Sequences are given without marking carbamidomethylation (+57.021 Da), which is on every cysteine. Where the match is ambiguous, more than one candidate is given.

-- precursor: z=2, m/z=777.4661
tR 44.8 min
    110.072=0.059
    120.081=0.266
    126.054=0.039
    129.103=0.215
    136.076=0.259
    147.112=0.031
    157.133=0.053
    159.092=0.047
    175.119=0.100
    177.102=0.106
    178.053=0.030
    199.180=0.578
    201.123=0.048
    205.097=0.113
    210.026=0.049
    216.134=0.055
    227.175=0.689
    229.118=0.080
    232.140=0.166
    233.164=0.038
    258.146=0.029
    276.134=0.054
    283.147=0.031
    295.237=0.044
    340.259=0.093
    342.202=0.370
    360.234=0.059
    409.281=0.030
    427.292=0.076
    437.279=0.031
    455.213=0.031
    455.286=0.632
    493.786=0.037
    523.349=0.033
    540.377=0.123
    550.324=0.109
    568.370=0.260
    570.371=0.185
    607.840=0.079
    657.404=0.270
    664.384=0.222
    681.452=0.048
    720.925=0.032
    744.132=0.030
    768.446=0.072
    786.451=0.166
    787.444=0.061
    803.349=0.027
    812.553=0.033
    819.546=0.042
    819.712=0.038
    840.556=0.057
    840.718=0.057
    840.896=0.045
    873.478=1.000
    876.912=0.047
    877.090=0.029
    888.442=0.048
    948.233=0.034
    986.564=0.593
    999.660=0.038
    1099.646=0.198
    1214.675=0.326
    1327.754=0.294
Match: IILDLISESPIKGR - near certain, 99%
Formula: C70H124N18O21; Monoisotopic mass: 1552.9188 Da; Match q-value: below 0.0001; From protein: Heterogeneous nuclear ribonucleoprotein K (HNRNPK, P61978); Protein positions: 208-221; Protein's organism: Homo sapiens; Residues the ladder does not order: P10-I11
Ion assignments: 175.119 = y1; 199.180 = a2; 201.123 = internal IS; 227.175 = b2; 229.118 = internal LD; 232.140 = y2; 340.259 = b3; 342.202 = internal ILD; 360.234 = y3; 427.292 = a4; 437.279 = b4-H2O; 455.286 = b4; 493.786 = y9(2+); 540.377 = a5; 550.324 = y10(2+); 568.370 = b5; 570.371 = y5; 607.840 = y11(2+); 657.404 = y6; 664.384 = y12(2+); 681.452 = b6; 720.925 = y13(2+); 786.451 = y7; 873.478 = y8; 986.564 = y9; 1099.646 = y10; 1214.675 = y11; 1327.754 = y12

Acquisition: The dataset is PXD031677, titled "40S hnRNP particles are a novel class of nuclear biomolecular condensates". Sample species: Homo sapiens. Proteolysis: trypsin.